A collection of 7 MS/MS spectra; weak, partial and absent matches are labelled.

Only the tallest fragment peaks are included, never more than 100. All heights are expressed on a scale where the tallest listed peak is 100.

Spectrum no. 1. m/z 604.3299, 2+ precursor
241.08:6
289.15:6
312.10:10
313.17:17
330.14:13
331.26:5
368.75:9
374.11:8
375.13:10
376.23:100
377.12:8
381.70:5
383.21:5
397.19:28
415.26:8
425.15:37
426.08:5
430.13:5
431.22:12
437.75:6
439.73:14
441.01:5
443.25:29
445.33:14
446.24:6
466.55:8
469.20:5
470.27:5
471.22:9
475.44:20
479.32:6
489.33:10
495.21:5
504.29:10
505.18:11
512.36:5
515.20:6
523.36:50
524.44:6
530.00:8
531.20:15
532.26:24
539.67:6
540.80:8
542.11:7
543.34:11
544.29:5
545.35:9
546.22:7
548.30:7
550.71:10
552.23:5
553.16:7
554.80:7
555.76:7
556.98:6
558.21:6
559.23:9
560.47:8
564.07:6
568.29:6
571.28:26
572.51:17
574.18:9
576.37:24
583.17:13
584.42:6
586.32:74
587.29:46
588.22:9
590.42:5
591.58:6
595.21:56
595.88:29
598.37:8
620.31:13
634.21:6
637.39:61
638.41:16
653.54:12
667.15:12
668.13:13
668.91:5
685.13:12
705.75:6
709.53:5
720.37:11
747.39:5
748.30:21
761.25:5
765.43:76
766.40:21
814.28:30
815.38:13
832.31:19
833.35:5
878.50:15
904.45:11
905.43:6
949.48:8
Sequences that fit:
1. EEAIQNFK[TMT6plex]: 0.99
Chemical formula: C51[13C]4H87N12[15N]O17; Organism: Homo sapiens; Precursor neutral mass: 1206.645 Da
Annotation: b2-H2O 241.08, b3-H2O 312.10, b3 330.14, y1 376.23, y1 iso1 377.12, b4-H2O 425.15, b4-H2O iso1 426.08, y5++ 439.73, b4 443.25, y6++ 475.44, y2 523.36, y2 iso1 524.44, b5-H2O 553.16, b5 571.28, precursor-H2O++ 595.21, y3-NH3 620.31, y3 637.39, y3 iso1 638.41, y4-H2O 747.39, y4 765.43, y4 iso1 766.40, b7-H2O 814.28, b7 832.31, b7 iso1 833.35, y5 878.50, y6 949.48

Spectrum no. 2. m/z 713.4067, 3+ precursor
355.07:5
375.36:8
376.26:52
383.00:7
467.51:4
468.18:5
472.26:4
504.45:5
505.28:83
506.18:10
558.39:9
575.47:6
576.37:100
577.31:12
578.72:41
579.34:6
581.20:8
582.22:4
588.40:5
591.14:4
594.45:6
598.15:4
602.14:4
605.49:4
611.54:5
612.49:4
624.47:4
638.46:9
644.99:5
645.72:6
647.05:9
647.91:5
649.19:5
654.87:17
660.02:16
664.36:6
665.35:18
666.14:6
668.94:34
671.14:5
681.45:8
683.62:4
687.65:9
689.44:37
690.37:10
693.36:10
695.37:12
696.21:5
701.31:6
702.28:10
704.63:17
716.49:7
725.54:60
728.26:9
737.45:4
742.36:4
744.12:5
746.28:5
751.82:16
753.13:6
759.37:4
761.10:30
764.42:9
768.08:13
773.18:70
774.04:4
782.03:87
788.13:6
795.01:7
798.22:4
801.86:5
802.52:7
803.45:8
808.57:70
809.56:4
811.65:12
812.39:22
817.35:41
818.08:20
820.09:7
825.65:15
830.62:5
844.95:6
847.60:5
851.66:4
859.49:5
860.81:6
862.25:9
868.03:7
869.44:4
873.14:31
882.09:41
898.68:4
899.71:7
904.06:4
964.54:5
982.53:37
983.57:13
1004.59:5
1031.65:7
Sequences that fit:
1. FLLHQETLPEQLLAEK[TMT6plex]: 0.99
Chemical formula: C96[13C]4H161N22[15N]O28; Organism: Homo sapiens; Precursor neutral mass: 2137.198 Da
Annotation: y1 376.26, y2 505.28, y2 iso1 506.18, y3-H2O 558.39, y3 576.37, y3 iso1 577.31, y8++ 578.72, b11-H2O++ 660.02, b11++ 668.94, y4 689.44, y4 iso1 690.37, b12++ 725.54, b13++ 782.03, y5 802.52, b14-H2O++ 808.57, b14++ 817.35, b7 869.44, b15-H2O++ 873.14, b15++ 882.09, b8 982.53, b8 iso1 983.57

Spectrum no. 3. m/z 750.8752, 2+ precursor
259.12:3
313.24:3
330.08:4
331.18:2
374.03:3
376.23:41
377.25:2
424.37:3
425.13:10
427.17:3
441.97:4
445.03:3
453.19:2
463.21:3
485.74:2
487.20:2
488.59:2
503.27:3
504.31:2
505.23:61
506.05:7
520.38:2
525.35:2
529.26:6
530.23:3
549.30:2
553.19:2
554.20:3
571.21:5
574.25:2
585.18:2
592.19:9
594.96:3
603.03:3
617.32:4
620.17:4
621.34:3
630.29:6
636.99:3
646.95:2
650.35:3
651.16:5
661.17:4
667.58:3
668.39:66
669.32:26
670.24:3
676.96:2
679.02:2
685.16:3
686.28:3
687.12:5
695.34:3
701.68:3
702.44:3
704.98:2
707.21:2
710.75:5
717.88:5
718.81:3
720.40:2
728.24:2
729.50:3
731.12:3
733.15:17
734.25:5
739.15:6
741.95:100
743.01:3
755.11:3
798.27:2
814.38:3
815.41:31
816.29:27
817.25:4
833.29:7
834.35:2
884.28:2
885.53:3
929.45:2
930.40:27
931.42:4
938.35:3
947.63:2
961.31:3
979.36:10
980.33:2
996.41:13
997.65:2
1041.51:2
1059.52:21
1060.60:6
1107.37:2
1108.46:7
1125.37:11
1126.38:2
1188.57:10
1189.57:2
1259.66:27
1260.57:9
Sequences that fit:
1. QIAEEDFYEK[TMT6plex]: 0.99
Chemical formula: C65[13C]4H102N13[15N]O23; Organism: Homo sapiens; Precursor neutral mass: 1499.736 Da
Annotation: b3 313.24, y1 376.23, y1 iso1 377.25, b4-NH3 425.13, y2 505.23, y2 iso1 506.05, b5-H2O 553.19, b5-NH3 554.20, b5 571.21, y3-H2O 650.35, y3 668.39, y3 iso1 669.32, b6 686.28, precursor-H2O++ 741.95, y4 815.41, b7 833.29, b7 iso1 834.35, y5 930.40, y5 iso1 931.42, b8-NH3 979.36, b8-NH3 iso1 980.33, b8 996.41, y6-H2O 1041.51, y6 1059.52, y6 iso1 1060.60, b9-NH3 1108.46, b9 1125.37, b9 iso1 1126.38, y7 1188.57, y7 iso1 1189.57, y8 1259.66, y8 iso1 1260.57

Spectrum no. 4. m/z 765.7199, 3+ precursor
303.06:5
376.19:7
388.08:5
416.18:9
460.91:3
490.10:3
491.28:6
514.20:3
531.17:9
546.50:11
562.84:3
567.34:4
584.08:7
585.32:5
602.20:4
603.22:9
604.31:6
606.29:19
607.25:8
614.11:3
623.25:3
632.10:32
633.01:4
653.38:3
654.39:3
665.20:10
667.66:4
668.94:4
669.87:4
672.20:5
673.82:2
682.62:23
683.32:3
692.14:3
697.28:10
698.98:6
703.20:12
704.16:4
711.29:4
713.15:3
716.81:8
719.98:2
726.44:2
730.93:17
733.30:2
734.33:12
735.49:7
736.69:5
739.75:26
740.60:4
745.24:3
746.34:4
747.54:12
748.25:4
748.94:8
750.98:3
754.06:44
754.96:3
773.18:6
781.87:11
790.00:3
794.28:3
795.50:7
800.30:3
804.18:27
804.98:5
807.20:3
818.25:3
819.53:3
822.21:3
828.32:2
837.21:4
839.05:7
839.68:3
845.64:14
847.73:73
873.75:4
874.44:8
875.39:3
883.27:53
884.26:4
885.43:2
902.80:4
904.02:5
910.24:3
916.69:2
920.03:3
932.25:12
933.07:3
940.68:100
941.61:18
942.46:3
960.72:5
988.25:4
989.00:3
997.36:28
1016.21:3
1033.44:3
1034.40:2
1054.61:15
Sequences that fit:
1. STNLDASENTGNK[TMT6plex]QDDK[TMT6plex]: 0.99
Chemical formula: C87[13C]8H157N25[15N]2O38; Organism: Homo sapiens; Precursor neutral mass: 2294.138 Da
Annotation: b3 303.06, y1 376.19, b4 416.18, y2 491.28, b5-NH3 514.20, b5 531.17, y5++ 546.50, b6 602.20, b12++ or y6++ 603.22, y3 606.29, y3 iso1 607.25, y7++ 632.10, y14+++ 665.20, y8++ 682.62, y15+++ 703.20, y4 734.33, y4 iso1 735.49, y9++ 739.75, b13++ 781.87, y10++ 804.18, b8 818.25, b14++ 845.64, y11++ 847.73, y12++ 883.27, b9 932.25, b9 iso1 933.07, y13++ 940.68, y14++ 997.36, b10 1033.44

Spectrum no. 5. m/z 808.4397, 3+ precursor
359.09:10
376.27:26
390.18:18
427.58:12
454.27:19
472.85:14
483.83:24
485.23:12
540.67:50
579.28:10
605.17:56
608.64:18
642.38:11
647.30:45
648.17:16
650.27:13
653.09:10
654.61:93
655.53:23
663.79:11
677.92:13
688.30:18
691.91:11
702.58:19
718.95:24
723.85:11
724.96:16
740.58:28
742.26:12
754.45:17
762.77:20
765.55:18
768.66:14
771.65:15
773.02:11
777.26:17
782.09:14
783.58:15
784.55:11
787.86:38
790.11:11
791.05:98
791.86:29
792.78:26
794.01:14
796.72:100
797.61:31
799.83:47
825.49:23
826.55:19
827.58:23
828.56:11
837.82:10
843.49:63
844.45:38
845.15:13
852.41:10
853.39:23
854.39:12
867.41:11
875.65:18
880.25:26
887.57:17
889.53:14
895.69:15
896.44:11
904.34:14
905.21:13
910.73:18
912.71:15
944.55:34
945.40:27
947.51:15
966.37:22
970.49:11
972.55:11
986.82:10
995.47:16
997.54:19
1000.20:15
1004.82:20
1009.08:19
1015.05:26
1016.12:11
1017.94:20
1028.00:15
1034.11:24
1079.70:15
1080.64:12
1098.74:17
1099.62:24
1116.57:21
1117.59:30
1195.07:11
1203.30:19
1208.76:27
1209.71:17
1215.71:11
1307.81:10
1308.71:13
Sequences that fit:
1. [TMT6plex]-APSPGDVLLEVN[Deamidated]GTPVSGLTNR: 0.40
Precursor neutral mass: 2422.297 Da
Annotation: y3 390.18, b3 or y4-H2O 485.23, y12++ 608.64, y6 647.30, y6 iso1 648.17, b11++ 654.61, b13++ 740.58, b6 754.45, b14++ 791.05, y8-H2O or a7 825.49, y8 843.49, y8 iso1 844.45, b7 853.39, b7 iso1 854.39, y9 944.55, b9 1079.70, b9 iso1 1080.64, y11 1116.57, b10 1208.76, b10 iso1 1209.71, y12 1215.71, b11 1307.81

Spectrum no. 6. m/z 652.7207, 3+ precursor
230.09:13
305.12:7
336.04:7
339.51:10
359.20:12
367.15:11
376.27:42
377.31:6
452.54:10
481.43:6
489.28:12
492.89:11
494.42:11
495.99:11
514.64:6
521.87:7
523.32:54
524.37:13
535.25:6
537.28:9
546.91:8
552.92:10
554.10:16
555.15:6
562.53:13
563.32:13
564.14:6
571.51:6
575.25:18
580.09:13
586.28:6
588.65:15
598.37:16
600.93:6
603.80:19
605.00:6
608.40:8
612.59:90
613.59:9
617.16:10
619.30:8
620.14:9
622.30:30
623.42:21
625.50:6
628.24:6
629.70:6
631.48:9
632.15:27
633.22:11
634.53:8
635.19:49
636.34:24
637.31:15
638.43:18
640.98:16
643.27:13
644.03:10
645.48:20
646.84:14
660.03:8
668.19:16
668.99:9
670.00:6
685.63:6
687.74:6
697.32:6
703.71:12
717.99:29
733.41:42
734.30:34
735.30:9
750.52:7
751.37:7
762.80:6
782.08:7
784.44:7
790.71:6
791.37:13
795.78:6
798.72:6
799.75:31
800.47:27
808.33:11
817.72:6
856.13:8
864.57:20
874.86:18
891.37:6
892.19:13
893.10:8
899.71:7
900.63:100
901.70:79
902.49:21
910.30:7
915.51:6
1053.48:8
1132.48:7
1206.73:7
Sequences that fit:
1. HANAK[TMT6plex]PFEVPFLK[TMT6plex]: 0.99
Chemical formula: C88[13C]8H148N20[15N]2O21; Organism: Homo sapiens; Precursor neutral mass: 1955.140 Da
Annotation: b3-H2O 305.12, y1-NH3 359.20, y1 376.27, y1 iso1 377.31, y6++ 481.43, y2 489.28, b9++ 612.59, y3-NH3 619.30, precursor-H2O+++ 646.84, y4 733.41, b12++ 791.37, y10++ 817.72, y11++ 874.86

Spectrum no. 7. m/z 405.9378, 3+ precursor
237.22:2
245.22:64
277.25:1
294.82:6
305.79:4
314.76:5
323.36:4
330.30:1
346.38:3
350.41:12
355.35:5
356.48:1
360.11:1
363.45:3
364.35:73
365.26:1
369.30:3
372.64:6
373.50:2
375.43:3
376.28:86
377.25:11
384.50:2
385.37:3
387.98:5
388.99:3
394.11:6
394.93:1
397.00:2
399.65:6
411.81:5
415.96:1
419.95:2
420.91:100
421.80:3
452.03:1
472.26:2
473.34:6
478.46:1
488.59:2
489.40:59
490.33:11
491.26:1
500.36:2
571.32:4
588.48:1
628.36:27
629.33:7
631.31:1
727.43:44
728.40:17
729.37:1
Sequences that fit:
1. RLVTTGVLK[TMT6plex]: 0.98
Chemical formula: C52[13C]4H103N14[15N]O14; Organism: Homo sapiens; Precursor neutral mass: 1214.792 Da
Annotation: y2++ 245.22, y4++ 323.36, b7++ 364.35, b3 369.30, y1 376.28, y1 iso1 377.25, b8++ 420.91, y2 489.40, y2 iso1 490.33, b5 571.32, b6 628.36, b6 iso1 629.33, b7 727.43, b7 iso1 728.40

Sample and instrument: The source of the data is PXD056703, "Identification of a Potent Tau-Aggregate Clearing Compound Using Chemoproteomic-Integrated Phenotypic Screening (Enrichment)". Organism: Homo sapiens. Recorded for this sample: strain: SH-SY5Y; material: cell lysate; extract: streptavidin enrichment of probe-labelled proteins. Protease for the digest: trypsin. Instrument: Orbitrap Fusion Lumos (fragmentation by CID). Fragment m/z values are accurate only to about 0.5.